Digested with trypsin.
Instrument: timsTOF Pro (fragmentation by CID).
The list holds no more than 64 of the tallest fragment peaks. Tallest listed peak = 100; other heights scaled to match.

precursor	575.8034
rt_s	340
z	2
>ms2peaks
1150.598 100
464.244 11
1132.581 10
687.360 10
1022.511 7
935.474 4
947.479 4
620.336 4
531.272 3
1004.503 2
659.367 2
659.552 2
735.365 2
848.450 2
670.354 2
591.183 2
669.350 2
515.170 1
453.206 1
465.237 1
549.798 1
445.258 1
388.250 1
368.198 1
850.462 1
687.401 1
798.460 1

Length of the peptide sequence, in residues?
Its length is 11 residues.

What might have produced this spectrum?
  KSSIDGVPYGK (confidence 0.99)

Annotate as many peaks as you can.
464.244 [y4]; 620.336 [y6]; 735.365 [y7]; 848.450 [y8]; 935.474 [y9]; 1022.511 [y10]; 531.272 [b5]; 687.360 [b7]; 947.479 [b9]; 1004.503 [b10]; 669.350 [b7-H2O]; 465.237 [b9-H2O^2+]; 659.367 [a7]; 1150.598 [p]